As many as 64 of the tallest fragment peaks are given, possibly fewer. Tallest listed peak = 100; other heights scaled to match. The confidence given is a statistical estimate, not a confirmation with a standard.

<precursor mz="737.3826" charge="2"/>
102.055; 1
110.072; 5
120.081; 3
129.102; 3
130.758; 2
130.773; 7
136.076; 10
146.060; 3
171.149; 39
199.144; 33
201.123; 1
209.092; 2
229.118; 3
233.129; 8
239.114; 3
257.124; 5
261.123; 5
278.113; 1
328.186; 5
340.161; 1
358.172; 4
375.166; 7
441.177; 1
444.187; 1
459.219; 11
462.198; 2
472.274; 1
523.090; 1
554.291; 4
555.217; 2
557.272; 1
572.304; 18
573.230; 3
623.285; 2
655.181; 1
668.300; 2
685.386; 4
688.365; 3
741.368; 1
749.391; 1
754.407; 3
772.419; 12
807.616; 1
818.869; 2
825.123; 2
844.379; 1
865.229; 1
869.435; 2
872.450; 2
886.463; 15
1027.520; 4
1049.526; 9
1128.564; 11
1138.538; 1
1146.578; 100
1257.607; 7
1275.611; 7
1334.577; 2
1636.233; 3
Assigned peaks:
257.124 → y_2+
358.172 → y_3+
459.219 → y_4+
572.304 → y_5+
685.386 → y_6+
772.419 → y_7+
886.463 → y_8+
1049.526 → y_9+
1146.578 → y_10+
1275.611 → y_11+
199.144 → b_2+
328.186 → b_3+
102.055 → y_1-H2O+
239.114 → y_2-H2O+
340.161 → y_3-H2O+
554.291 → y_5-H2O+
754.407 → y_7-H2O+
869.435 → y_8-NH3+
1128.564 → y_10-H2O+
1257.607 → y_11-H2O+
171.149 → a_2+
201.123 → SI internal
229.118 → VE internal
233.129 → PY-CO internal
261.123 → PY internal
278.113 → YN internal
375.166 → PYN internal
462.198 → PYNS internal
688.365 → PYNSIL internal
110.072 → imm. H
136.076 → imm. Y
Candidates: {"VVEPYNSILTTHT": "99%"}
Mods: none; Formula: C66H104N16O22; Theoretical neutral mass: 1472.7511 Da; Intensity explained: 86%; Bond coverage: 10 of 12; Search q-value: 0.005; Order not fixed by the main ion series: H12-T13

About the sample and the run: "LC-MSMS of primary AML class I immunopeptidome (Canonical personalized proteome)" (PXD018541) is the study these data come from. Species: Homo sapiens. About 98 million thawed leukemic blasts were snap-frozen. MHC class I peptides were immunopurified and analysed by label-free LC-MS/MS on a Q Exactive HF, mostly in two technical replicates per sample. Experimental condition: material: leukemic blasts; clinical group: acute myeloid leukemia; extract: MHC class I peptides. Sample preparation did not include digestion with a protease. MS/MS acquired on Q Exactive HF.